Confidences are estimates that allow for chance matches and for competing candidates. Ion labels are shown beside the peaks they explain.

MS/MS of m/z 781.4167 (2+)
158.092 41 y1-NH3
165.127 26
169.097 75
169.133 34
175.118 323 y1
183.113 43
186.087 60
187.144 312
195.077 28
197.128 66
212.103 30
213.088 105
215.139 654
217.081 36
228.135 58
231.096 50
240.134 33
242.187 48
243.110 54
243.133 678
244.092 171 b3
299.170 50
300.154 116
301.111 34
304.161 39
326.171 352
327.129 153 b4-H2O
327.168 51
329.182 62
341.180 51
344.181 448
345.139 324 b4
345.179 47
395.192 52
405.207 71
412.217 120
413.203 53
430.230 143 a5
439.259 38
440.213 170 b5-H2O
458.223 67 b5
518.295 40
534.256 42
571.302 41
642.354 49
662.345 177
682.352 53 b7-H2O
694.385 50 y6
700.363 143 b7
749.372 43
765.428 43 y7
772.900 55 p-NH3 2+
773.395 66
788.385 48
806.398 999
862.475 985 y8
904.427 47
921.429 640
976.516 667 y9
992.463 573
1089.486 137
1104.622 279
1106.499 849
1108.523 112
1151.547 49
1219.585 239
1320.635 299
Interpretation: AGDTLKNPAYAATLR
Match confidence: very strong, 99%
Formula: C68H112N20O22
Calculated monoisotopic mass: 1560.8260 Da
Mass error: -4.6 ppm
Intensity explained: 28%
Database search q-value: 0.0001
Measured neutral mass: 1560.819 Da
Order not fixed by the main ion series: A1-D3, Y10-L14
Probable second peptide in the scan: IETLNADGSGSLTER (2+), giving b2 243.133, y2 304.161, b3 344.181, y3 405.207, b5 571.302, y6 662.345, y7 749.372, y8 806.398, y9 921.429, y10 992.463, y11 1106.499, y12 1219.585, y13 1320.635

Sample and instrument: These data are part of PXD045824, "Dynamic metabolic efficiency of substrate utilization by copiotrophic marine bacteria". The study's record names Alteromonas macleodii and Ruegeria pomeroyi DSS-3. The sample: strain: DSS-3; material: cells; medium: acetate. Peptides were produced with trypsin as the protease. The measurements were made on Orbitrap Fusion.